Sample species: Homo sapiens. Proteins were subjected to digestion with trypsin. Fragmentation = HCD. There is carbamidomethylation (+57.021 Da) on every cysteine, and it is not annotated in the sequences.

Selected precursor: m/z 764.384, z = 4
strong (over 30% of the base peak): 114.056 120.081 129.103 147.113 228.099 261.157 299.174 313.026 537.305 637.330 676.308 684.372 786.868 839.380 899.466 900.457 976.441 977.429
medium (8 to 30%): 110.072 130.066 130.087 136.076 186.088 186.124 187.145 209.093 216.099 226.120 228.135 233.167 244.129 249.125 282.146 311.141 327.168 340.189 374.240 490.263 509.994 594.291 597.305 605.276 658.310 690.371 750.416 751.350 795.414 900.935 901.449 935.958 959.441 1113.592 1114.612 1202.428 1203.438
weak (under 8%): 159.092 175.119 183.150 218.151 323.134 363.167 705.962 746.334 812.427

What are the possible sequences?
[Gln->pyro-Glu]-QLEHNAYHPIEWAINAATLSQFYINK
Certainty: very high

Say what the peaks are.
imm H = 110.07, imm F = 120.08, y1-H2O = 129.10, y1-NH3 = 130.09, imm Y = 136.08, y1 = 147.11, imm W = 159.09, internal NA = 186.09, internal SQ = 216.10, internal IN = 228.14, y2-NH3 = 244.13, y2 = 261.16, internal AIN = 299.17, internal FY = 311.14, internal PIE = 340.19, internal SQF = 363.17, y3 = 374.24, y4 = 537.31, internal PIEWA = 597.31, b5 = 605.28, b11++ = 658.31, b6 = 676.31, y5 = 684.37, b12++ = 751.35, b13++ = 786.87, y6-NH3 = 795.41, y6 = 812.43, b7 = 839.38, y7 = 899.47, b16++ = 935.96, b8 = 976.44, y9 = 1113.59

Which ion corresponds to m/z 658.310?
It is b11++ at m/z 658.310: the first 11 residues (QLEHNAYHPIE), charge 2+.

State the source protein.
KIF-binding protein (KIFBP, Q96EK5), residues 238 to 263.

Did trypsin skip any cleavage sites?
None present.

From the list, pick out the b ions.
b5, b6, b7, b8, b11, b12, b13 and b16.